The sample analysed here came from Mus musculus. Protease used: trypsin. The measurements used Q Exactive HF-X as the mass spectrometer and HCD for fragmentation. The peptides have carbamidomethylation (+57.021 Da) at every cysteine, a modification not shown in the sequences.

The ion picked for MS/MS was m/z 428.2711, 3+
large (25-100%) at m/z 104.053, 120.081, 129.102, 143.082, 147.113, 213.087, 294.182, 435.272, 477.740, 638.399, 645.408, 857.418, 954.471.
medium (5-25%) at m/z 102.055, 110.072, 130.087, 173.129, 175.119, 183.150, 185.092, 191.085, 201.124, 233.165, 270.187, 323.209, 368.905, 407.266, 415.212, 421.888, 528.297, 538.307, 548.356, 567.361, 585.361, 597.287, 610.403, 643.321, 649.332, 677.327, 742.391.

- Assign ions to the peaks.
  120.081 imm. F; 173.129 a2; 175.119 y1; 201.124 b2; 323.209 y5^2+; 435.272 y3; 548.356 y4; 567.361 b5; 585.361 y10^2+; 610.403 a6; 638.399 b6; 645.408 y5

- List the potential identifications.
  ISRPIAPIFIR
Match confidence: 0.99
Lower-ranked matches: -
Probably mixed in: ISMPDVDLHMK [z=3] - 147.113 y1; 415.212 y3; 528.297 y4; 643.321 y5; 742.391 y6; 857.418 y7; 954.471 y8